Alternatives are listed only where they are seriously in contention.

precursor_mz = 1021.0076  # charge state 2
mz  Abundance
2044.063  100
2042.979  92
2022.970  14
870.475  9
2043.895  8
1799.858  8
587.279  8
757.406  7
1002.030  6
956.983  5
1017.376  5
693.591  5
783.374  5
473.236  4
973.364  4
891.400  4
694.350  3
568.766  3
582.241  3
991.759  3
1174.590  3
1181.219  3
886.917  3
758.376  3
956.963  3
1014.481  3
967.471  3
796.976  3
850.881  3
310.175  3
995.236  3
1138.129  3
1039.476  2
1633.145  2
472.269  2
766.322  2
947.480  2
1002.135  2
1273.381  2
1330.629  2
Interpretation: EVITSHDSSTNGLINYYK
Estimated probability: 60%
Other possibilities: n/a
Measured neutral mass: 2040.001 Da
Assigned peaks:
310.175  y2
473.236  y3
587.279  y4
870.475  y7
947.480  y17-H2O++
967.471  y8-NH3
1039.476  b10-H2O

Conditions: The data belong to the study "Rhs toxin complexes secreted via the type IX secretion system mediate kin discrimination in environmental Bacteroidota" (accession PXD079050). Sample: Chryseobacterium nematophagum. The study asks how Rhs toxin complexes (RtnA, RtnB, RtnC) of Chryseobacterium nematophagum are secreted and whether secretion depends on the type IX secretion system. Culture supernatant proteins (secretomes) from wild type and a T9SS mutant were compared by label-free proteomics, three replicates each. Recorded for this sample: material: culture supernatant (secreted proteins); time: overnight culture; extract: TCA precipitation. Digest: trypsin. Instrument = timsTOF HT.